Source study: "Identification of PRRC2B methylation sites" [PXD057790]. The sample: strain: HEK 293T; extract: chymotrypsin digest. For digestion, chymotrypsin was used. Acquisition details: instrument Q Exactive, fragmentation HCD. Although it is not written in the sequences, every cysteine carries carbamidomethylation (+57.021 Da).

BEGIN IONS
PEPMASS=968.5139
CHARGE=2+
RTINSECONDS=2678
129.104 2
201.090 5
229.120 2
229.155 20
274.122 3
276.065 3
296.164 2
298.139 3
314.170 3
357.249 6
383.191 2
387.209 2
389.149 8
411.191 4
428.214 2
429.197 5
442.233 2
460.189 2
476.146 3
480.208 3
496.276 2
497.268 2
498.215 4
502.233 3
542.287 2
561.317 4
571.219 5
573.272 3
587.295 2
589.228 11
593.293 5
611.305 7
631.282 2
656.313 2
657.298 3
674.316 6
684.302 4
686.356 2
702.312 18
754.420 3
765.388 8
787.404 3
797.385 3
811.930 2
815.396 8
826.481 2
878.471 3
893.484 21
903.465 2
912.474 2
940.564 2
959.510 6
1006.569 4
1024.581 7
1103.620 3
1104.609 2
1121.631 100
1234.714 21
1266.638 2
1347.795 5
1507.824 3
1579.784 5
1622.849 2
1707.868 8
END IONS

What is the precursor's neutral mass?
Using (m/z − 1.00728) × 2, the mass is 1935.013 Da.

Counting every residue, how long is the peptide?
Its length is 17 residues.

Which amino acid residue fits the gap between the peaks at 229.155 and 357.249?
The match is lysine (K): gap 128.094, residue mass 128.095.

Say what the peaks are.
y2 = 229.16, y3 = 357.25, y7 = 826.48, y9 = 1024.58, y10 = 1121.63, y10^2 = 561.32, y11 = 1234.71, y12 = 1347.80, y13 = 1507.82, y13^2 = 754.42, y14 = 1622.85, y14^2 = 811.93, b2 = 201.09, b3 = 314.17, b4 = 429.20, b5 = 589.23, b6 = 702.31, b7 = 815.40, b11 = 1266.64, b14 = 1579.78, b15 = 1707.87, y9-H2O = 1006.57, y10-H2O = 1103.62, y10-NH3 = 1104.61, b3-H2O = 296.16, b4-H2O = 411.19, b5-H2O = 571.22, b6-H2O = 684.30, b7-H2O = 797.39, a6 = 674.32, a7 = 787.40, prec-H2O^2 = 959.51, int LD = 229.12, int CI = 274.12, int DC = 276.07, int CIL = 387.21, int LDC = 389.15, int PTDK = 442.23, int ALDC = 460.19, int LDCI = 502.23

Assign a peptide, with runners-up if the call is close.
1) EALDCILPPTRPTDKPL | 99%